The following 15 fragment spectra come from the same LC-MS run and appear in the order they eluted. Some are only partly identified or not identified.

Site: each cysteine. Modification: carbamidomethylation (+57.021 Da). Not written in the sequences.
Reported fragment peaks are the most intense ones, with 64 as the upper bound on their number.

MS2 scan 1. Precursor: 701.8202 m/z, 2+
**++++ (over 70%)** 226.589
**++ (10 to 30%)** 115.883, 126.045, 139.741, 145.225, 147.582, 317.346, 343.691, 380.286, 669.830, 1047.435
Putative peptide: AGQVECYEYGVK
Confidence: tentative, 60%
Fragment assignments: 1047.435 -> y8

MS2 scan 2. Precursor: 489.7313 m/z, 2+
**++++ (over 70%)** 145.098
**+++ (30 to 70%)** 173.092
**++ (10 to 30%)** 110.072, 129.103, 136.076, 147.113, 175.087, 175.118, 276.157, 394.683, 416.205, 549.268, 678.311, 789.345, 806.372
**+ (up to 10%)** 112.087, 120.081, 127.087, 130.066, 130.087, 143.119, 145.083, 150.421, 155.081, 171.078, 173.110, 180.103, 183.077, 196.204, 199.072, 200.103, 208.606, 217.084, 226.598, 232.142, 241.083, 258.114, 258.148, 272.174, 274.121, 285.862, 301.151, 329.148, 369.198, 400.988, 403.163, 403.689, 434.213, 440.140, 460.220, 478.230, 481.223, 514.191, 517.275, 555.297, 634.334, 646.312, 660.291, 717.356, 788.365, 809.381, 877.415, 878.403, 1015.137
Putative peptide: none found

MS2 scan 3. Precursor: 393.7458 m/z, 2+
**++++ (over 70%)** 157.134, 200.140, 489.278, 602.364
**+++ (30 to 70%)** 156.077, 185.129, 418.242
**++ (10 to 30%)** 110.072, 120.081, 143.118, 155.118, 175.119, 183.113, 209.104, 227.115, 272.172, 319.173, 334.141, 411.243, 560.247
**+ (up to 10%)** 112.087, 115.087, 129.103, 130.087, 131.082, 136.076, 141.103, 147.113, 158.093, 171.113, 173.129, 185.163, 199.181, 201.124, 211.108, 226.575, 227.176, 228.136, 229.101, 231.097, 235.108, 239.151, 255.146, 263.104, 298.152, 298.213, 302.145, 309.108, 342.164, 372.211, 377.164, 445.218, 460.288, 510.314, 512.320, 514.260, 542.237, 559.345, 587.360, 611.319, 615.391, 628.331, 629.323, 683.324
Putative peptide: ALLAVSGR
Confidence: fair, 80%
Fragment assignments: 157.134 -> a2, 602.364 -> y6, 489.278 -> y5, 185.129 -> b2, 418.242 -> y4, 143.118 -> internal AV-28, 175.119 -> y1, 319.173 -> y3, 298.213 -> b3, 112.087 -> Imm-R-17, 302.145 -> y3-17, 199.181 -> internal LL-28, 158.093 -> y1-17, 171.113 -> internal AV, 227.176 -> internal LL

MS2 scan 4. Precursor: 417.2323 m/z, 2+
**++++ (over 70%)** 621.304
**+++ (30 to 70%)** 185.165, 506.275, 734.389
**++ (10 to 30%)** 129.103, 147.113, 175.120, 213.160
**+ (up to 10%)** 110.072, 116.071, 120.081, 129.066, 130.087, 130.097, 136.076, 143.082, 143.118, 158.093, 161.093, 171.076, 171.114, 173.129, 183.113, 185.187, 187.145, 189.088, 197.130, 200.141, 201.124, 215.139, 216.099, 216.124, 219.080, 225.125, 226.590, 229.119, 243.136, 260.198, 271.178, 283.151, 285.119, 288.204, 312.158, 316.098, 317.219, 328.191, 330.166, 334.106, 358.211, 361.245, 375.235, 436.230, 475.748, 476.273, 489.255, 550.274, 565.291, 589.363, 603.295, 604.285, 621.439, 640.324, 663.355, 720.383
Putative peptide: VLDMSIR
Confidence: good, 95%
Fragment assignments: 621.304 -> y5, 185.165 -> a2, 734.389 -> y6, 506.275 -> y4, 175.120 -> y1, 213.160 -> b2, 375.235 -> y3, 201.124 -> internal SI, 328.191 -> b3, 173.129 -> internal SI-28, 158.093 -> y1-17, 229.119 -> internal LD, 288.204 -> y2, 183.113 -> internal SI-18, 271.178 -> y2-17, 358.211 -> y3-17, 219.080 -> internal MS, 334.106 -> internal DMS, 603.295 -> y5-18, 489.255 -> y4-17, 316.098 -> internal DMS-18

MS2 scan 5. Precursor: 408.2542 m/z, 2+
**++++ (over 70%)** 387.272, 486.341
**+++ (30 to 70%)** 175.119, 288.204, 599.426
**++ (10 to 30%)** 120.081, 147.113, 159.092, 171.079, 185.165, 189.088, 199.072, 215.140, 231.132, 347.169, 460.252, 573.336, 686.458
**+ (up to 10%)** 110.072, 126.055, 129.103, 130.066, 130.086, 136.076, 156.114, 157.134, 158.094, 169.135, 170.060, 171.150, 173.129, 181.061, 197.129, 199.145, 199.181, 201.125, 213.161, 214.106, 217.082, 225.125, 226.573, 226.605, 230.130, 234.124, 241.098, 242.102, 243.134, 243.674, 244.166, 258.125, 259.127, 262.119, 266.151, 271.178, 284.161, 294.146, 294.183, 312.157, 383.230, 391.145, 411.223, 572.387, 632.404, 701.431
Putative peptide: ESLVVLR
Confidence: good, 95%
Fragment assignments: 387.272 -> y3, 486.341 -> y4, 175.119 -> y1, 288.204 -> y2, 599.426 -> y5, 185.165 -> internal LV-28, 199.072 -> b2-18, 189.088 -> a2, 686.458 -> y6, 312.157 -> b3-18, 213.161 -> internal LV, 271.178 -> y2-17, 217.082 -> b2, 173.129 -> internal SL-28, 201.125 -> internal SL, 411.223 -> b4-18, 171.150 -> internal VV-28, 158.094 -> y1-17, 243.674 -> y4(2+), 199.145 -> internal VV

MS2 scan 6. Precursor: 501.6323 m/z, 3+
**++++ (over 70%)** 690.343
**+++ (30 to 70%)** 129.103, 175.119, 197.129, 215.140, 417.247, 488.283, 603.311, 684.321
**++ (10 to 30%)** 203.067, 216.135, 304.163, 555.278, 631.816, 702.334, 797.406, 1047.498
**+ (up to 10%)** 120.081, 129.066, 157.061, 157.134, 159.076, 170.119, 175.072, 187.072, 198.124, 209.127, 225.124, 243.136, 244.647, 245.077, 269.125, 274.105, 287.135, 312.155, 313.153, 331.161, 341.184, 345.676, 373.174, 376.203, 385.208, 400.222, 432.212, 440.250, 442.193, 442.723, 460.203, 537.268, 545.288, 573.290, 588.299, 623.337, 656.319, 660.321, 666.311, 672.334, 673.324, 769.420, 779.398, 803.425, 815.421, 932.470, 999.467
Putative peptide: unknown
Part of the spectrum fits: EISKDEISDALER/3 at m/z 502.26, with 175.119 -> y1, 243.136 -> b2, 304.163 -> y2, 417.247 -> y3, 488.283 -> y4, 573.290 -> b5, 603.311 -> y5, 690.343 -> y6, 702.334 -> b6, 803.425 -> y7, 932.470 -> y8, 1047.498 -> y9

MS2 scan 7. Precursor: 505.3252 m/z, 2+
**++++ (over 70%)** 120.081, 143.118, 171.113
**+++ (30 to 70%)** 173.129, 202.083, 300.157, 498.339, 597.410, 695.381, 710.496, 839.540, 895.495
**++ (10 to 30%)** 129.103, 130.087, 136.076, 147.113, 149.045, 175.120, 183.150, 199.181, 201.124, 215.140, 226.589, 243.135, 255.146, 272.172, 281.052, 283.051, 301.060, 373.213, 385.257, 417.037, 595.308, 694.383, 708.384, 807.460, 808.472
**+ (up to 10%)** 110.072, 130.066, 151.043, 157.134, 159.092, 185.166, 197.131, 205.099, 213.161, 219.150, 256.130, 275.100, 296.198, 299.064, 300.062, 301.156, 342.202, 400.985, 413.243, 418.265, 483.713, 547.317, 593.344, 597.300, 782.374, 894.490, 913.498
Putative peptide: AVELVILPR
Confidence: firm, 98%
Fragment assignments: 143.118 -> a2, 171.113 -> b2, 498.339 -> y4, 839.540 -> y7, 597.410 -> y5, 300.157 -> b3, 710.496 -> y6, 175.120 -> y1, 385.257 -> y3, 272.172 -> y2, 255.146 -> y2-17, 215.140 -> internal EL-28, 243.135 -> internal EL, 413.243 -> b4, 185.166 -> internal LV-28, 213.161 -> internal LV, 342.202 -> internal VEL

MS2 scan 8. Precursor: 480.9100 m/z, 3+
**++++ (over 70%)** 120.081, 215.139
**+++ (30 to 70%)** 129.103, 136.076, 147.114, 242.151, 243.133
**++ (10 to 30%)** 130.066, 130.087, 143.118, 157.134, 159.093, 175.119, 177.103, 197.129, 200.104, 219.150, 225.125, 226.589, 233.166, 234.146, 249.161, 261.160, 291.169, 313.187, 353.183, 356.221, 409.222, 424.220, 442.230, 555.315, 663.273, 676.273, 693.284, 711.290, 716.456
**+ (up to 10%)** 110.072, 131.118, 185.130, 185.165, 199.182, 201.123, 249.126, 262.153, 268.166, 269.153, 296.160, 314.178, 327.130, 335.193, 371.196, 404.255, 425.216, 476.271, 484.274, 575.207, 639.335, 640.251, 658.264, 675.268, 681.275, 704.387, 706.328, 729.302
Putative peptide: EIGALAYIECSSK
Confidence: fair, 75%
Fragment assignments: 215.139 -> a2, 243.133 -> b2, 147.114 -> y1, 129.103 -> y1-18, 242.151 -> internal IGA, 136.076 -> Imm-Y, 130.087 -> y1-17, 313.187 -> internal GALA, 555.315 -> b6, 234.146 -> y2, 353.183 -> b4-18, 225.125 -> b2-18, 371.196 -> b4, 484.274 -> b5

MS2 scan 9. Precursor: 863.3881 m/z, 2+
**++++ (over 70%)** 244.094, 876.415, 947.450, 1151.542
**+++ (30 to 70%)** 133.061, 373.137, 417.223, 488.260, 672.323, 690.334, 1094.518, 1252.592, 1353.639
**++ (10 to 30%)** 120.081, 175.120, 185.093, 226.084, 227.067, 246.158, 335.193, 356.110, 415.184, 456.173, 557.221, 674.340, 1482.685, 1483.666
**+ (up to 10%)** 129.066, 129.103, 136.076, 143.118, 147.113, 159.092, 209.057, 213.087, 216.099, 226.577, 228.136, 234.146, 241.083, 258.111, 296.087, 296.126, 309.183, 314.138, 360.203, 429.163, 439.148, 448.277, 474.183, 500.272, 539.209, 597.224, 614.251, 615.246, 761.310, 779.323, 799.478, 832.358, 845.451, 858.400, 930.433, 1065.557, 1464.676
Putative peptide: unknown

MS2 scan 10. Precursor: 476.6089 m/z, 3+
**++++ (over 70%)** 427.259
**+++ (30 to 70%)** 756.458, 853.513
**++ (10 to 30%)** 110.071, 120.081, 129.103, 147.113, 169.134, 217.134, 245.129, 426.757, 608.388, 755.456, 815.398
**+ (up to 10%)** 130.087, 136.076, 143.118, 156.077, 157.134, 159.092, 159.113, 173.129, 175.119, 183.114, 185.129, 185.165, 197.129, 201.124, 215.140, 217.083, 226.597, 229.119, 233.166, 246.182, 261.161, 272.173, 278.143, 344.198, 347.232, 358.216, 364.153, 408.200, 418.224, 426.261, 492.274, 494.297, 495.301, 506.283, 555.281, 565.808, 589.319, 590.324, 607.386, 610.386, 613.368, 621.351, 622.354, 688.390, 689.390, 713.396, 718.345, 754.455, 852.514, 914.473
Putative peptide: no reliable match
Part of the spectrum fits: VPFLFTVK/2 at m/z 475.79, with 147.113 -> y1, 197.129 -> b2, 246.182 -> y2, 344.198 -> b3, 347.232 -> y3, 494.297 -> y4, 607.386 -> y5, 754.455 -> y6

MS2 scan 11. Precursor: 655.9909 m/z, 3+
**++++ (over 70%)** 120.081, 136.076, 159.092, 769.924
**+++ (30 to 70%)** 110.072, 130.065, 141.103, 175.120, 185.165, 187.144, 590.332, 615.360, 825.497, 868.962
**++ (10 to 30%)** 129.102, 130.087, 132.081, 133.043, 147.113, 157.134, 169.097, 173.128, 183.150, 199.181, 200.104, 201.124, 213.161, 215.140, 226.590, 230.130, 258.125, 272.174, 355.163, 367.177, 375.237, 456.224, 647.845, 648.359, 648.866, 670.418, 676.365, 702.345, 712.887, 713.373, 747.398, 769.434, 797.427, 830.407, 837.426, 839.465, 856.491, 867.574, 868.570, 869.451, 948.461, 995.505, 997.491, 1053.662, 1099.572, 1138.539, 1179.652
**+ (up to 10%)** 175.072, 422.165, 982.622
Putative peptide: unidentified

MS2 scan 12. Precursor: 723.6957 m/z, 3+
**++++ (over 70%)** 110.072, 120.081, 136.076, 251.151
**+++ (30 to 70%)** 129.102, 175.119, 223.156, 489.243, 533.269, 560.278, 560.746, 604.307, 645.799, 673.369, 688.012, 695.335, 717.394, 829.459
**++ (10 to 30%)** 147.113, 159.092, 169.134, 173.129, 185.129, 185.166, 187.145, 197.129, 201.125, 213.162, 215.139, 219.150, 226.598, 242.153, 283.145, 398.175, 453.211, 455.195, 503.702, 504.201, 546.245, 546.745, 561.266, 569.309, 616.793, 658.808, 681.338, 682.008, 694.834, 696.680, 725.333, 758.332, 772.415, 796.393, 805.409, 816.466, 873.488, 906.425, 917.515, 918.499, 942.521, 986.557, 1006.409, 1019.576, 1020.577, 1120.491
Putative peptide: no peptide assigned

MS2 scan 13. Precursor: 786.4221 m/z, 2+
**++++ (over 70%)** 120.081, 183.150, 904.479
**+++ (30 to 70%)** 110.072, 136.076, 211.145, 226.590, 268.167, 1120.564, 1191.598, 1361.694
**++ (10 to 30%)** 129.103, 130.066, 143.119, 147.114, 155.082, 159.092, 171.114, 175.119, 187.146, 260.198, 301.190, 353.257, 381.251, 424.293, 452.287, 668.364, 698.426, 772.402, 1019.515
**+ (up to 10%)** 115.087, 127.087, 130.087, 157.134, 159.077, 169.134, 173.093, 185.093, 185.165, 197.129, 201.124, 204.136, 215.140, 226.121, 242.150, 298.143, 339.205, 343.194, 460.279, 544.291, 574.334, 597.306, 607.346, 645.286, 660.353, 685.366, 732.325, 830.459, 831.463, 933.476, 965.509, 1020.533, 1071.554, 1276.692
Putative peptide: LPIGM[Oxidation]VPAGTGNGMIK
Confidence: speculative, 25%
Other candidates: LPIGMVPAGTGNGM[Oxidation]IK (speculative, 20%)
Fragment assignments (best match): 183.150 -> a2, 268.167 -> internal PIG, 211.145 -> b2, 1191.598 -> y12, 1361.694 -> y14, 353.257 -> a4, 129.103 -> y1-18, 147.114 -> y1, 381.251 -> b4, 260.198 -> y2, 130.087 -> y1-17, 226.121 -> internal PAG

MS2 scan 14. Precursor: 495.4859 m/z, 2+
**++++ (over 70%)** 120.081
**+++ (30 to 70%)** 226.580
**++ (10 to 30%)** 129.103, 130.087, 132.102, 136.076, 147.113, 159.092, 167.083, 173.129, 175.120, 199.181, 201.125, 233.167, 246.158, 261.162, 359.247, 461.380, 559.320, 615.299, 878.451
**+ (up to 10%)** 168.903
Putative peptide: none found

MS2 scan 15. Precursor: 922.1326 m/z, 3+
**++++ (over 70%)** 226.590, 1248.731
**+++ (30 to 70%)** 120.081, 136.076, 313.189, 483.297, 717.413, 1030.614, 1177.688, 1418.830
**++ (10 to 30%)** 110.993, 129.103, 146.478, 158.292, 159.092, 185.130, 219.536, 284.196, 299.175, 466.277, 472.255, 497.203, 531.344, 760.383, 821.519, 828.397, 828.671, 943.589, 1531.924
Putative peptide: not identified

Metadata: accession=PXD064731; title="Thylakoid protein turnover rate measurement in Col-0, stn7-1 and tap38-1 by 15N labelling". Sample from Arabidopsis thaliana. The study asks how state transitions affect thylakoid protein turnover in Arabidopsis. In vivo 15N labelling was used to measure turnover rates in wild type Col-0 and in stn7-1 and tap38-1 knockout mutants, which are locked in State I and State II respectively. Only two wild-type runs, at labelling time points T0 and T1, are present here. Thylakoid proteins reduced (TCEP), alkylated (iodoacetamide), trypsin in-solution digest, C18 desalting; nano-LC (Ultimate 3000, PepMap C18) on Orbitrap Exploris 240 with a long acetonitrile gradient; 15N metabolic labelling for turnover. Sample conditions: strain: Col-0; genotype: wild type; treatment: 15N metabolic labelling. Protease for the digest: trypsin. Peptides were fragmented with HCD and the spectra were recorded on Orbitrap Exploris 240.